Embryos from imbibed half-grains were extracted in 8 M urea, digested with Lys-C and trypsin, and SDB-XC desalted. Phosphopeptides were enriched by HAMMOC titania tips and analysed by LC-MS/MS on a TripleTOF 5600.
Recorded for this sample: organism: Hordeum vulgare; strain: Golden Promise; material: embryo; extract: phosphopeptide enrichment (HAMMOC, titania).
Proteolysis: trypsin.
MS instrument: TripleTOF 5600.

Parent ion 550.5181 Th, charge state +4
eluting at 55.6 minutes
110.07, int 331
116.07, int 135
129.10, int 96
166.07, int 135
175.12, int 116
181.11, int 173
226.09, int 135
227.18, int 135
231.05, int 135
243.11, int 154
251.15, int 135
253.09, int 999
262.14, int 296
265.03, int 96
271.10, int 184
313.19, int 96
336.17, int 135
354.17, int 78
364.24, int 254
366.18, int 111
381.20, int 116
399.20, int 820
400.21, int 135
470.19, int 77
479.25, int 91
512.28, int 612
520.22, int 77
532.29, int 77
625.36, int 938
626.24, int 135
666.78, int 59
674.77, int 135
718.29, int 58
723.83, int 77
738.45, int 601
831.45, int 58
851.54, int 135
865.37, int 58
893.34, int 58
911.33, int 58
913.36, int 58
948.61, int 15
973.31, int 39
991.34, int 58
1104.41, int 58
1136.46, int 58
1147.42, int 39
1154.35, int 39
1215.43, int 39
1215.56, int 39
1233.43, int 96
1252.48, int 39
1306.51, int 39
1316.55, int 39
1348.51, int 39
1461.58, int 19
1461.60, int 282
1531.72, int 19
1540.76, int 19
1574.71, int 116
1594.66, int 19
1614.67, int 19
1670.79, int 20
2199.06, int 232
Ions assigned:
- y2 +DK, 262.14
- y3 +H, 399.20
- y4 +I, 512.28
- y5 +L, 625.36
- y5²⁺, 313.19
- y6 +I, 738.45
- y7 +L, 851.54
- b2 +NQ, 243.11
- b8²⁺, 626.24
- b9 +P, 1348.51
- b9²⁺, 674.77
- b10 +L, 1461.60
- b11 +I, 1574.71
- y3-H2O, 381.20
- int LI, 227.18
- int HD, 253.09
- int LIH, 364.24
- int IHD, 366.18
- imm H, 110.07
Shortlist:
  NQKC(gsh)ELDDPLILIHDK, probability 85%
  other, probability 15%
Modifications: glutathionylation on C4; Mass error: +3.9 ppm; Bond coverage: 8 of 15; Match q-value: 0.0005; Neutral mass: 2198.043 Da